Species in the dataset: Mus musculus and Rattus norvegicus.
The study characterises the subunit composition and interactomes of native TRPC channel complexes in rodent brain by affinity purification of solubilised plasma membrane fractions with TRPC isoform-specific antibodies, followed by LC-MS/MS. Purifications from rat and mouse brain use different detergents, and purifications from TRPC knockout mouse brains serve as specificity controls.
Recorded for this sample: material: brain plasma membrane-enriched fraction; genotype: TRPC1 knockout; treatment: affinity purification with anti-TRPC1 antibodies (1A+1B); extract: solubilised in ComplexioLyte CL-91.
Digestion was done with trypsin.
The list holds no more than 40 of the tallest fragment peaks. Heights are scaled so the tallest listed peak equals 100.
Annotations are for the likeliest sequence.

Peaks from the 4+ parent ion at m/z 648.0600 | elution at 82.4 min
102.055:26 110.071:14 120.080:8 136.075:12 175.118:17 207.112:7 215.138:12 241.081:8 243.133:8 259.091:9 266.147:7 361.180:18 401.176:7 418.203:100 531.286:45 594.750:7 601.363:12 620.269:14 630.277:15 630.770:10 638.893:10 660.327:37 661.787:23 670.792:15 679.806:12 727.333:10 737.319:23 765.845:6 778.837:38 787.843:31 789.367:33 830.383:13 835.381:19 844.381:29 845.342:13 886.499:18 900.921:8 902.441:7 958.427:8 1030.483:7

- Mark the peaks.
  175.118 (y1 +R) | 361.180 (y3 +GE) | 418.203 (y4 +G) | 531.286 (y5 +L) | 266.147 (y5++) | 660.327 (y6 +E) | 789.367 (y7 +E) | 902.441 (y8 +L) | 594.750 (b10++) | 630.277 (b11++ +A) | 679.806 (b12++ +V) | 737.319 (b13++ +D) | 787.843 (b14++ +T) | 844.381 (b15++ +L) | 900.921 (b16++ +L) | 401.176 (y4-NH3) | 670.792 (b12-H2O++) | 778.837 (b14-H2O++) | 835.381 (b15-H2O++) | 207.112 (a2) | 215.138 (internal-TL) | 241.081 (internal-EE-H2O) | 243.133 (internal-LE) | 259.091 (internal-EE) | 102.055 (imm(E)) | 110.071 (imm(H)) | 120.080 (imm(F)) | 136.075 (imm(Y)) | 630.770 (b11++ isotope)

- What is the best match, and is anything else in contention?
  * AYPHFC(cam)AFGHAVDTLLEELGGER (very high)